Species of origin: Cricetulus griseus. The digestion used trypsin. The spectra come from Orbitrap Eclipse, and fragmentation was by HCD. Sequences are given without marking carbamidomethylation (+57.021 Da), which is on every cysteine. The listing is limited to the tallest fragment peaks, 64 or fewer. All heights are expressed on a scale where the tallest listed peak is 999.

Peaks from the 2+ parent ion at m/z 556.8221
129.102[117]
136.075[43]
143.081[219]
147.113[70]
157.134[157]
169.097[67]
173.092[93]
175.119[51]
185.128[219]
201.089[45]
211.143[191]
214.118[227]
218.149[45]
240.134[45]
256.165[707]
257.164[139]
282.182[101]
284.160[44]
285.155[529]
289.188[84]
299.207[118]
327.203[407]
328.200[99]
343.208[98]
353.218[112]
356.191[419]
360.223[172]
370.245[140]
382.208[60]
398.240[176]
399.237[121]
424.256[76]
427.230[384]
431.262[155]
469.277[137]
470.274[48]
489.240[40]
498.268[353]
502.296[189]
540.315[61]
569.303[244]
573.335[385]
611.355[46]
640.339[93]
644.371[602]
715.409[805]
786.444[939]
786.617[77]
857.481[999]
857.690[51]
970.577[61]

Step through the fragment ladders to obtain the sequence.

The precursor's neutral mass is 1111.630 Da, given m/z 556.8221 and charge 2+.

y series (read from the C-terminus; start 19.018, water plus a proton):
y1 147.113: +128.095 = K
y2 218.149: +71.036 = A
y3 289.188: +71.039 = A
y4 360.223: +71.035 = A
y5 431.262: +71.039 = A
y6 502.296: +71.034 = A
y7 573.335: +71.039 = A
y8 644.371: +71.036 = A
y9 715.409: +71.038 = A
y10 786.444: +71.035 = A
y11 857.481: +71.037 = A
y12 970.577: +113.096 = L/I
The last y ion falls 142.06 short of MH+, which corresponds to possibly A + A

For the b series, read from the N-terminus and start from a proton (1.007):
b2 143.081: +142.074 = possibly A + A
b3 256.165: +113.084 = L/I
b4 327.203: +71.038 = A
b5 398.240: +71.037 = A
b6 469.277: +71.037 = A
b7 540.315: +71.038 = A
b8 611.355: +71.040 = A

These steps get as far as [gap 142.074]LAAAAAAAAAAK, leaving the gaps open. Leu and Ile weigh the same, so both are written L.

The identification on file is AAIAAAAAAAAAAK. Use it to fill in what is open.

142.074: AA, 142.074 by calculation
Calculated mass 1111.635 Da; observed 1111.630 Da.

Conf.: 99%
Matched peaks: y1-H2O at 129.102, b2 at 143.081, y1 at 147.113, internal AI-CO at 157.134, internal AI at 185.128, internal AAA at 214.118, y2 at 218.149, b3 at 256.165, internal AAAA at 285.155, y3 at 289.188, a4 at 299.207, b4 at 327.203, y4 at 360.223, a5 at 370.245, b5 at 398.240, y5 at 431.262, b6 at 469.277, y6 at 502.296, b7 at 540.315, y7 at 573.335, b8 at 611.355, y8 at 644.371, y9 at 715.409, y10 at 786.444, y11 at 857.481, y12 at 970.577